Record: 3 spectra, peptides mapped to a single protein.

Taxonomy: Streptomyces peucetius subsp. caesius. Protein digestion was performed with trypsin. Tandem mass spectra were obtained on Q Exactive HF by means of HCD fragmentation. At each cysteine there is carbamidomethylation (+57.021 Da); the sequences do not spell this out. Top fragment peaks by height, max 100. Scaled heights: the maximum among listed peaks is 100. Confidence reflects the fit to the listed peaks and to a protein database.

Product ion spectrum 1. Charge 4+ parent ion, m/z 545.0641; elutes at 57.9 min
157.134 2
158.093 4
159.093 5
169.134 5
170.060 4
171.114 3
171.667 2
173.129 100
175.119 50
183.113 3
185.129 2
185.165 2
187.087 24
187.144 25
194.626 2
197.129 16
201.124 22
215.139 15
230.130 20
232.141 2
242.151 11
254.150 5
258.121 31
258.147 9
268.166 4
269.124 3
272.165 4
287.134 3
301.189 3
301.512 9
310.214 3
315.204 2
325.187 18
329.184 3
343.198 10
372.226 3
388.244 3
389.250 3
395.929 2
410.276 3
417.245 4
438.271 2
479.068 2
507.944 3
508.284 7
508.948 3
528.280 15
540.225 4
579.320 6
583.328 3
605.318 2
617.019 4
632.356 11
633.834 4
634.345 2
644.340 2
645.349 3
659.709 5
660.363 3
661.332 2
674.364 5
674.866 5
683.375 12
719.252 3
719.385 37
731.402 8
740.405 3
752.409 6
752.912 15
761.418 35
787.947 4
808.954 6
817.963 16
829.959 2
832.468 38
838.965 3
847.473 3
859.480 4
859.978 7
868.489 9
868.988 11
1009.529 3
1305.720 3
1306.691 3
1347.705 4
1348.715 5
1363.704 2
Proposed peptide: SLGALTIGVVTRPFTFEGRR
Assignment confidence: high, 99%
Close rivals: nothing close
Peak annotations: 175.12 [y1 +R] | 388.24 [y3 +GR] | 194.63 [y3(2+)] | 1009.53 [y8] | 633.83 [y10(2+) +TR] | 683.38 [y11(2+) +V] | 761.42 [y13(2+) +GV] | 507.94 [y13(3+)] | 817.96 [y14(2+) +I] | 868.49 [y15(2+) +T] | 579.32 [y15(3+)] | 617.02 [y16(3+) +L] | 659.71 [y18(3+) +GA] | 201.12 [b2 +SL] | 258.15 [b3 +G] | 329.18 [b4 +A] | 158.09 [y1-NH3] | 1347.71 [y11-H2O] | 1348.72 [y11-NH3] | 674.36 [y11-H2O(2+)] | 674.87 [y11-NH3(2+)] | 752.41 [y13-H2O(2+)] | 752.91 [y13-NH3(2+)] | 808.95 [y14-H2O(2+)] | 859.48 [y15-H2O(2+)] | 859.98 [y15-NH3(2+)] | 183.11 [b2-H2O] | 173.13 [a2] | 301.19 [a4] | 157.13 [int AL-CO] | 171.11 [int LG] | 185.13 [int AL] | 187.14 [int LT-CO] | 197.13 [int LT-H2O] | 215.14 [int LT] | 242.15 [int LGA] | 343.20 [int GALT] | 868.99 [y15(2+) 13C]

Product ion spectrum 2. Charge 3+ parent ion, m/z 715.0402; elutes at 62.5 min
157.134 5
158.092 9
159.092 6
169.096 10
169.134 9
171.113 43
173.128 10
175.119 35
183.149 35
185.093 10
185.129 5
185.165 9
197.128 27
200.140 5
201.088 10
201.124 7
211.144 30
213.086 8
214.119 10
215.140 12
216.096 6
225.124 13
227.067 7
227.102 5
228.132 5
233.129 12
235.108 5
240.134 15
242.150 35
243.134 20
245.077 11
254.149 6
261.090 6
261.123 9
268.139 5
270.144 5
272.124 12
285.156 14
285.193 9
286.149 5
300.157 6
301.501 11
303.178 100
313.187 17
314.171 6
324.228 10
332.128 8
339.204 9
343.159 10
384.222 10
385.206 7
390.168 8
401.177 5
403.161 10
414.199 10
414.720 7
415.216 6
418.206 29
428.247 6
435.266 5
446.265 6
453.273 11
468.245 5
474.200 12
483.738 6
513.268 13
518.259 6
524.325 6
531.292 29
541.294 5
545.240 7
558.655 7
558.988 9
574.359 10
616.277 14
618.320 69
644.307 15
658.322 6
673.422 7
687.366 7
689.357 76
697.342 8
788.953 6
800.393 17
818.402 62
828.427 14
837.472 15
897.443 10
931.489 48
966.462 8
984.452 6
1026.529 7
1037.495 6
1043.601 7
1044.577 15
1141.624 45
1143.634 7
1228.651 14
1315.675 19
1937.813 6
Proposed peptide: AVAAAEMAISSPLLEASIDGAR
Assignment confidence: high, 99%
Close rivals: nothing close
Peak annotations: 175.12 [y1 +R] | 303.18 [y3 +GA] | 418.21 [y4 +D] | 531.29 [y5 +I] | 618.32 [y6 +S] | 689.36 [y7 +A] | 818.40 [y8 +E] | 931.49 [y9 +L] | 1044.58 [y10 +L] | 1141.62 [y11 +P] | 1228.65 [y12 +S] | 1315.68 [y13 +S] | 171.11 [b2 +AV] | 242.15 [b3 +A] | 313.19 [b4 +A] | 384.22 [b5 +A] | 513.27 [b6 +E] | 644.31 [b7 +M] | 828.43 [b9 +AI] | 158.09 [y1-NH3] | 286.15 [y3-NH3] | 401.18 [y4-NH3] | 800.39 [y8-H2O] | 697.34 [b8-H2O] | 897.44 [b10-H2O] | 285.19 [a4] | 157.13 [int AI-CO] | 173.13 [int IS-CO] | 183.15 [int PL-CO] | 185.09 [int SP] | 185.13 [int AI] | 201.09 [int AE] | 201.12 [int IS] | 211.14 [int PL] | 214.12 [int AAA] | 215.14 [int LE-CO] | 225.12 [int LE-H2O] | 243.13 [int LE] | 261.09 [int EM] | 272.12 [int AAE] | 314.17 [int LEA] | 324.23 [int PLL] | 332.13 [int AEM] | 343.16 [int AAAE] | 385.21 [int ISSP] | 453.27 [int PLLE]

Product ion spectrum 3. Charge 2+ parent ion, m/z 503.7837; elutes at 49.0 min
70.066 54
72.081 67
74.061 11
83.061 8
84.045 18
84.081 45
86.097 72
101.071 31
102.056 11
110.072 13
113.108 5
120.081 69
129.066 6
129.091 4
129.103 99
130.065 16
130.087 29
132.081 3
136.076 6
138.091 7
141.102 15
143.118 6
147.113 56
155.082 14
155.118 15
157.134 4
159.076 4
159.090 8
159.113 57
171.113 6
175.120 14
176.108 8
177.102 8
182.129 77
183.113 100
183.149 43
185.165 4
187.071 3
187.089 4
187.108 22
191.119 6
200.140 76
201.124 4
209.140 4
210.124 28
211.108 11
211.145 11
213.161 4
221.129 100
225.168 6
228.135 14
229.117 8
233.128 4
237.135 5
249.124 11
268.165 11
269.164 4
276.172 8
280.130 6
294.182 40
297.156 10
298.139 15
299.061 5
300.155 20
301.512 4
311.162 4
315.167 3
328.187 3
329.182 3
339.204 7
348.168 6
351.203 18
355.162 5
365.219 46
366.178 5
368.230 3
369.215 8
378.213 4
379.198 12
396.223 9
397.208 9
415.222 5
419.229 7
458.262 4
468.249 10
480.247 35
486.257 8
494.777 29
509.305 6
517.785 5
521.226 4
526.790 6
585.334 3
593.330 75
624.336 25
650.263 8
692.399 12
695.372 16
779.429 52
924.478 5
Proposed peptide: QVSVLDAFK
Assignment confidence: high, 99%
Close rivals: nothing close
Peak annotations: 147.11 [y1 +K] | 294.18 [y2 +F] | 365.22 [y3 +A] | 480.25 [y4 +D] | 593.33 [y5 +L] | 692.40 [y6 +V] | 779.43 [y7 +S] | 228.14 [b2 +QV] | 315.17 [b3 +S] | 129.10 [y1-H2O] | 130.09 [y1-NH3] | 276.17 [y2-H2O] | 210.12 [b2-H2O] | 211.11 [b2-NH3] | 297.16 [b3-H2O] | 298.14 [b3-NH3] | 396.22 [b4-H2O] | 397.21 [b4-NH3] | 509.31 [b5-H2O] | 624.34 [b6-H2O] | 695.37 [b7-H2O] | 101.07 [a1] | 200.14 [a2] | 494.78 [p-H2O(2+)] | 159.08 [int DA-CO] | 159.11 [int VS-CO] | 185.17 [int VL-CO] | 187.07 [int DA] | 187.11 [int VS] | 201.12 [int LD-CO] | 213.16 [int VL] | 229.12 [int LD] | 300.16 [int LDA] | 328.19 [int VLD] | 415.22 [int SVLD] | 72.08 [imm(V)] | 84.05 [imm(Q-NH3)] | 84.08 [imm(K-NH3)] | 86.10 [imm(L/I)] | 120.08 [imm(F)]

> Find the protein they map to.
Cell division protein FtsZ (ftsZ, A0ABY6I3R2).

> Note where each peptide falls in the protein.
SLGALTIGVVTRPFTFEGRR (120-139), QVSVLDAFK (173-181), AVAAAEMAISSPLLEASIDGAR (234-255).

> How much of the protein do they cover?
Residue count: 51 covered of 404 total (13%).